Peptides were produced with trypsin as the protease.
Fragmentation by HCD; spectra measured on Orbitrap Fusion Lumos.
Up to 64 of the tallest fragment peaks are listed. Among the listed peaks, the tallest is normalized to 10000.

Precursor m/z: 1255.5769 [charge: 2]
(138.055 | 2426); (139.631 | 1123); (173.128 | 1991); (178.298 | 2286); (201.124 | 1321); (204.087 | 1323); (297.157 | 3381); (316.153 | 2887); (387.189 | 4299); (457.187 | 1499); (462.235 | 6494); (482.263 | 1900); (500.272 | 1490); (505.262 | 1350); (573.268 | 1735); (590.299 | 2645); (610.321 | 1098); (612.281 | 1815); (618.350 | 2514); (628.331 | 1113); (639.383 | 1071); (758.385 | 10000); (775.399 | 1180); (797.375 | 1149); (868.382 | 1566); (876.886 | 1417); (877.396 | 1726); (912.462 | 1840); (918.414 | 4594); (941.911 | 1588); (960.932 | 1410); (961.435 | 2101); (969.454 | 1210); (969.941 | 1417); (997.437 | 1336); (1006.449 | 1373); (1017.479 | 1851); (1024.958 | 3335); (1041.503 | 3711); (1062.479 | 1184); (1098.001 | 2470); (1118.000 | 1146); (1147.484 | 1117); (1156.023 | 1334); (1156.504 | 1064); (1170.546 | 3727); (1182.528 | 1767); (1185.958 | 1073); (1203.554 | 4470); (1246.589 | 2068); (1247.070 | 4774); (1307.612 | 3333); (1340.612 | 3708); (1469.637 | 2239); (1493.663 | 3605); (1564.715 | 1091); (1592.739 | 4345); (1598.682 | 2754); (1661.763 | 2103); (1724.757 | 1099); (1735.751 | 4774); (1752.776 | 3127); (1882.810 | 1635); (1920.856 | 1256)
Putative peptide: TVDALQFHEQ[+0.9840]HGEVC[+57.0215]PAQWEK
Confidence: 99%
Mods: deamidation on Q10 and carbamidomethylation on C15 | Molecular formula: C110H160N30O36S | Error: +2.4 ppm | Intensity explained: 81%
Explained peaks:
(138.055 | 2426) <?>; (139.631 | 1123) <?>; (173.128 | 1991) <a2>; (178.298 | 2286) <?>; (201.124 | 1321) <b2>; (204.087 | 1323) <?>; (297.157 | 3381) <internal PAQ>; (316.153 | 2887) <b3>; (387.189 | 4299) <b4>; (457.187 | 1499) <internal C[+57.0215]PAQ>; (462.235 | 6494) <y3>; (482.263 | 1900) <b5-H2O>; (500.272 | 1490) <b5>; (505.262 | 1350) <?>; (573.268 | 1735) <y4-NH3>; (590.299 | 2645) <y4>; (610.321 | 1098) <b6-H2O>; (612.281 | 1815) <internal PAQWE>; (618.350 | 2514) <?>; (628.331 | 1113) <b6>; (639.383 | 1071) <?>; (758.385 | 10000) <y6>; (775.399 | 1180) <b7>; (797.375 | 1149) <?>; (868.382 | 1566) <y14^2>; (876.886 | 1417) <b15^2>; (877.396 | 1726) <?>; (912.462 | 1840) <b8>; (918.414 | 4594) <y7>; (941.911 | 1588) <y15^2>; (960.932 | 1410) <b17^2>; (961.435 | 2101) <b17^2 isotope>; (969.454 | 1210) <?>; (969.941 | 1417) <?>; (997.437 | 1336) <y16-NH3^2>; (1006.449 | 1373) <?>; (1017.479 | 1851) <y8>; (1024.958 | 3335) <b18^2>; (1041.503 | 3711) <b9>; (1062.479 | 1184) <y17^2>; (1098.001 | 2470) <y18^2>; (1118.000 | 1146) <b19^2>; (1147.484 | 1117) <?>; (1156.023 | 1334) <?>; (1156.504 | 1064) <?>; (1170.546 | 3727) <b10>; (1182.528 | 1767) <b20^2>; (1185.958 | 1073) <?>; (1203.554 | 4470) <y10>; (1246.589 | 2068) <precursor-H2O^2>; (1247.070 | 4774) <precursor-NH3^2>; (1307.612 | 3333) <b11>; (1340.612 | 3708) <y11>; (1469.637 | 2239) <y12>; (1493.663 | 3605) <b13>; (1564.715 | 1091) <?>; (1592.739 | 4345) <b14>; (1598.682 | 2754) <y13>; (1661.763 | 2103) <?>; (1724.757 | 1099) <?>; (1735.751 | 4774) <y14>; (1752.776 | 3127) <b15>; (1882.810 | 1635) <y15>; (1920.856 | 1256) <b17>